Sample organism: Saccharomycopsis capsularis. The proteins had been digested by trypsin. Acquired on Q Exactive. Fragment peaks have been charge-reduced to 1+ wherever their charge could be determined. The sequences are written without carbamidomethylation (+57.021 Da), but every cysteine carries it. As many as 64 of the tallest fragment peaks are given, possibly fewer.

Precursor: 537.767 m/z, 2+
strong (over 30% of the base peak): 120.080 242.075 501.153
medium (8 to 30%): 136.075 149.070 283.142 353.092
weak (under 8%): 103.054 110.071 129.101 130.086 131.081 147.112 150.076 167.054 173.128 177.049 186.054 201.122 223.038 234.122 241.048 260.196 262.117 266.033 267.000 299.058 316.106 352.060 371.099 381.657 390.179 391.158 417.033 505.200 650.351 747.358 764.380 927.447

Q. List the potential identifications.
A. FYNFQDIK
How sure: very high

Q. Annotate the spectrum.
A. imm(F) (120.08); imm(Y) (136.08); a2 (283.14); y1 (147.11); y2 (260.20); y1-H2O (129.10); y6 (764.38); y7 (927.45); y1-NH3 (130.09); y6-NH3 (747.36); int NFQD (505.20); int FQD (391.16); y5 (650.35)

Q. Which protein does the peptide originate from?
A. Dynamin-related GTPase (DASC09_001610, A0AAV5QE43, Saccharomycopsis crataegensis), residues 130 to 137.

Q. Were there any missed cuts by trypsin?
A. There are none.

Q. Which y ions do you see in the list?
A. y1, y2, y5, y6 and y7.